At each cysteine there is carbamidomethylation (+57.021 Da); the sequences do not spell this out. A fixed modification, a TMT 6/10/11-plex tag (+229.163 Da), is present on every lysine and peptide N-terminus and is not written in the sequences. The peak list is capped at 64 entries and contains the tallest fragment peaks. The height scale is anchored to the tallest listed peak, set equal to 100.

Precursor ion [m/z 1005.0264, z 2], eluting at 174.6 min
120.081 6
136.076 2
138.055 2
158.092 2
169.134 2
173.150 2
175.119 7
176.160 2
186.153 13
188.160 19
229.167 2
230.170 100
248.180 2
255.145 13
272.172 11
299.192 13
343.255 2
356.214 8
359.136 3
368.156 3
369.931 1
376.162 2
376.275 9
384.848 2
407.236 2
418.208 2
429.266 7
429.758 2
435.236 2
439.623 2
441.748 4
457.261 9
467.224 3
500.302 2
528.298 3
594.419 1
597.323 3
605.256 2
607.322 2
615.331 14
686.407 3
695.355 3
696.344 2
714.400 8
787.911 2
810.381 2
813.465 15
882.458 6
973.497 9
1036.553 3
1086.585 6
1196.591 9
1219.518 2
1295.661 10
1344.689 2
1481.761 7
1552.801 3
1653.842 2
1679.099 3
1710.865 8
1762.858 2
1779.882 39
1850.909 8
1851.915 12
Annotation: 175.12: y1 | 272.17: y2 | 435.24: y3 | 696.34: y5 | 1036.55: y8 | 1196.59: y9 | 1295.66: y10 | 1481.76: y12 | 1552.80: y13 | 1653.84: y14 | 1710.87: y15 | 299.19: b1 | 356.21: b2 | 457.26: b3 | 528.30: b4 | 615.33: b5 | 714.40: b6 | 813.47: b7 | 973.50: b8 | 1086.59: b9 | 158.09: y1-NH3 | 255.15: y2-NH3 | 418.21: y3-NH3 | 597.32: b5-H2O | 429.27: a3 | 500.30: a4 | 686.41: a6 | 376.16: internal NNF | 120.08: Imm-F | 136.08: Imm-Y | 230.17: whole tag
Possible identities:
- S[-18.0106]GTASVVCLLNNFYPR (probable, 90%)
Mods: dehydration on S1 | Chemical formula: C87[13C]4H142N23[15N]O25S | Bonds covered: 13 of 15 | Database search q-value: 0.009 | Measured neutral mass: 2008.038 Da

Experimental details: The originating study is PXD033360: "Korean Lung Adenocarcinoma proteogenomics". Sample: Homo sapiens. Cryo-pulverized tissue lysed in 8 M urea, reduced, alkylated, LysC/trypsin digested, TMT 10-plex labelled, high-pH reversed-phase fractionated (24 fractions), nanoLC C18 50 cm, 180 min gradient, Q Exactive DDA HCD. The sample: material: lung tissue; clinical group: never-smoker lung adenocarcinoma without EGFR or ALK alteration; extract: tryptic peptides, high-pH reversed-phase fraction, global proteome; fraction: 13. Cleaved with trypsin. Mass spectrometer: Q Exactive. Fragmentation method: HCD.